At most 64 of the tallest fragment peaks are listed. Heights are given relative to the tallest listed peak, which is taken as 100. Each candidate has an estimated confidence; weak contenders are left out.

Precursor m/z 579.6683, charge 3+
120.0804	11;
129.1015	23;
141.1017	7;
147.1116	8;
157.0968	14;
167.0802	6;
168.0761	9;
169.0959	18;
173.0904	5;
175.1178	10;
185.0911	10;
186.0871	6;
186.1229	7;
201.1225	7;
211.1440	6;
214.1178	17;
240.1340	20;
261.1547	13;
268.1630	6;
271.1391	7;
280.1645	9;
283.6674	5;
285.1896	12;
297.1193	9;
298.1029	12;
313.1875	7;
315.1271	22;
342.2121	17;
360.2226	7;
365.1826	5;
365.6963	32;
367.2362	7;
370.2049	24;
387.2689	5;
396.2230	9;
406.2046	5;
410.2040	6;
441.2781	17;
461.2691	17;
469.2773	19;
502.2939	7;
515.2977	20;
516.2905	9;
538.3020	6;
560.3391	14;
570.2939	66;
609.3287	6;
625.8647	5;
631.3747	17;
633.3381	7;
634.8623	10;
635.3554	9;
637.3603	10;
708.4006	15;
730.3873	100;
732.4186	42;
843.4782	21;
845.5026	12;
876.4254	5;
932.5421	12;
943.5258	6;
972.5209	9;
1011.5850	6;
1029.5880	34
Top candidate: VGGVGVPAAPSITAVTVNK [0.99]
Mods: none; Calculated monoisotopic mass: 1735.9832 Da; Mass error: -0.1 ppm; Explained intensity: 47%; Observed mass: 1735.983 Da; Residues the ladder does not order: V1-G2, P7-A8
Fragment ions:
| m/z | ion |
|---|---|
| 129.1015 | a2 |
| 147.1116 | y1 |
| 157.0968 | b2 |
| 186.1229 | a3 |
| 214.1178 | b3 |
| 240.1340 | internal-PAA |
| 261.1547 | y2 |
| 268.1630 | internal-VPA |
| 271.1391 | internal-GGVG |
| 285.1896 | a4 |
| 313.1875 | b4 |
| 342.2121 | y3-H2O |
| 360.2226 | y3 |
| 370.2049 | b5 |
| 441.2781 | a6 |
| 461.2691 | y4 |
| 469.2773 | b6 |
| 515.2977 | y10(2+) |
| 560.3391 | y5 |
| 631.3747 | y6 |
| 634.8623 | y13(2+) |
| 637.3603 | b8 |
| 708.4006 | b9 |
| 732.4186 | y7 |
| 845.5026 | y8 |
| 932.5421 | y9 |
| 1011.5850 | y10-H2O |
| 1029.5880 | y10 |

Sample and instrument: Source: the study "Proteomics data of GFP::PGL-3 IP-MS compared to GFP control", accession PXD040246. Source organism: Caenorhabditis elegans. Conditions of this sample: material: embryos; treatment: heat stress (26 °C); extract: GFP-Trap immunoprecipitation. Protease for the digest: trypsin. Fragmentation was carried out by HCD, with Orbitrap Exploris 480 as the instrument.